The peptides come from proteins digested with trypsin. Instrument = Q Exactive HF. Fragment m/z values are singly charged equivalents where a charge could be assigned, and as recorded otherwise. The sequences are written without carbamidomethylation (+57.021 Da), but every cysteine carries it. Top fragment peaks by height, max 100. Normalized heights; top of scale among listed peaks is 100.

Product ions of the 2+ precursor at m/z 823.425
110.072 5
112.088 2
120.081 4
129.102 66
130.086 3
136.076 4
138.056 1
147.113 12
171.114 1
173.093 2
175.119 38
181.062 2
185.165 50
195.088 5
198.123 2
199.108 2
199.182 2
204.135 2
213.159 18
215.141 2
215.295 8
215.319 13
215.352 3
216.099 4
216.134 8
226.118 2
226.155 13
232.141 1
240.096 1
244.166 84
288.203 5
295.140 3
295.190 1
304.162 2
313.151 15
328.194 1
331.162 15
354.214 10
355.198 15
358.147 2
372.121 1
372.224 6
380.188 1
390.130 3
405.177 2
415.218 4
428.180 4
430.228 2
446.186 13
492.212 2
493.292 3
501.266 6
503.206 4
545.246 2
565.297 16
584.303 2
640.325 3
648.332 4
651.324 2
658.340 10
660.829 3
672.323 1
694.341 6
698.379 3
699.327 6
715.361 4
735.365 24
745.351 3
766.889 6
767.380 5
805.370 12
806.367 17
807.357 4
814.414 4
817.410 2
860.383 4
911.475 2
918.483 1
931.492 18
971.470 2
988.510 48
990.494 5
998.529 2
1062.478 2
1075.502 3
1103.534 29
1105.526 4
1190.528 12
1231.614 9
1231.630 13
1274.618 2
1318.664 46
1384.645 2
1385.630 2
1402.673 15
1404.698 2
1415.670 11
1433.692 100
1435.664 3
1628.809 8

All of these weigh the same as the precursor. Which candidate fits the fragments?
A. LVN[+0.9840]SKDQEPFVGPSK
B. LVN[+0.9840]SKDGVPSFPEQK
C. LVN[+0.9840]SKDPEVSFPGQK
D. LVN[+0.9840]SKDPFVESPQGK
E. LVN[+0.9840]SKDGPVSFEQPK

(E)

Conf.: almost certain
Ions assigned: y13 (1433.692), y2 (244.166), y1-H2O (129.102), a2 (185.165), y9 (988.510), y12 (1318.664), y10 (1103.534), y6 (735.365), b2 (213.159), y8 (931.492), internal N[+0.9840]SK (331.162), y3-NH3 (355.198), b13 (1402.673), internal N[+0.9840]SK-H2O (313.151), y2-H2O (226.155), y11 (1231.630), internal N[+0.9840]SKD (446.186), y1 (147.113), y13-H2O (1415.670), b6 (658.340), y3-H2O (354.214), internal SK (216.134), y4 (501.266), y3 (372.224), y14++ (766.889), b4 (415.218), y5 (648.332), b7 (715.361), immonium F (120.081), precursor-H2O++ (814.414), y1-NH3 (130.086), b6-H2O (640.325), b12 (1274.618), y7-NH3 (817.410), internal VN[+0.9840]SK (430.228), internal FEQ (405.177), internal QP-CO (198.123), internal QP (226.118), internal SFEQ (492.212), y12-NH3++ (651.324), b9 (911.475)